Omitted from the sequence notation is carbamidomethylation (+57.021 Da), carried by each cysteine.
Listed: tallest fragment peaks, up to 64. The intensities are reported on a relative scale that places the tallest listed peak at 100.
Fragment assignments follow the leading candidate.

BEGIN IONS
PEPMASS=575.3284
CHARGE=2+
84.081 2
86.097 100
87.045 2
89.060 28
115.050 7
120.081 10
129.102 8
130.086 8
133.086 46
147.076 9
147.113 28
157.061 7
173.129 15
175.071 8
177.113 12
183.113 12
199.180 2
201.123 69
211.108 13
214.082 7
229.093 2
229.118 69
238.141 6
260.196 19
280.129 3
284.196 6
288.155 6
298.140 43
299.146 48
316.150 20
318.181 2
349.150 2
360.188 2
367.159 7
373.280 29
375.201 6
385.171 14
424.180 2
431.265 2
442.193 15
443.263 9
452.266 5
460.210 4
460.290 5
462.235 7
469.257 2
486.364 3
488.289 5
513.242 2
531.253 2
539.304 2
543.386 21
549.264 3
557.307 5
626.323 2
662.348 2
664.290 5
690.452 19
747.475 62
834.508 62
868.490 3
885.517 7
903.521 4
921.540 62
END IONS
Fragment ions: 86.10 = imm(L/I) | 201.12 = a2 | 229.12 = b2 | 747.48 = y7 | 921.54 = y9 | 834.51 = y8 | 298.14 = b3-H2O | 373.28 = y3 | 147.11 = y1 | 543.39 = y5 | 316.15 = b3 | 260.20 = y2 | 690.45 = y6 | 442.19 = b5-H2O | 385.17 = b4-H2O | 211.11 = b2-H2O | 120.08 = imm(F) | 147.08 = SS-CO internal | 130.09 = y1-NH3 | 175.07 = SS internal | 129.10 = y1-H2O | 157.06 = SS-H2O internal | 375.20 = GFGI internal | 288.16 = a3 | 284.20 = GIL internal | 664.29 = b7 | 452.27 = y9-H2O++ | 903.52 = y9-H2O | 486.36 = y4 | 84.08 = imm(K-NH3) | 318.18 = FGI internal | 431.27 = FGIL internal | 349.15 = SGFG internal
Peptide: (+27.99)-SISSGFGILLK - medium / S(+27.99)ISSGFGILLK - very low
The fragments leave the site open.
Source protein: Mitochondrial phosphate carrier protein 3, mitochondrial (MPT3, Q9FMU6) | Position in protein: 115-125 | Species: Arabidopsis thaliana | Precursor neutral mass: 1148.642 Da

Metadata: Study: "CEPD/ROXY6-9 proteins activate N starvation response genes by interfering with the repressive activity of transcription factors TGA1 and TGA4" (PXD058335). Source organism: Arabidopsis thaliana. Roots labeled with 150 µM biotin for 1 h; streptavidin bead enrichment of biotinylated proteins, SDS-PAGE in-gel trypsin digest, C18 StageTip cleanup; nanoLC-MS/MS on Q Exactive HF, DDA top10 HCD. Digest: trypsin. Instrument = Q Exactive HF. The peak lists were processed by MaxQuant, which moves fragments of known charge to their 1+ m/z.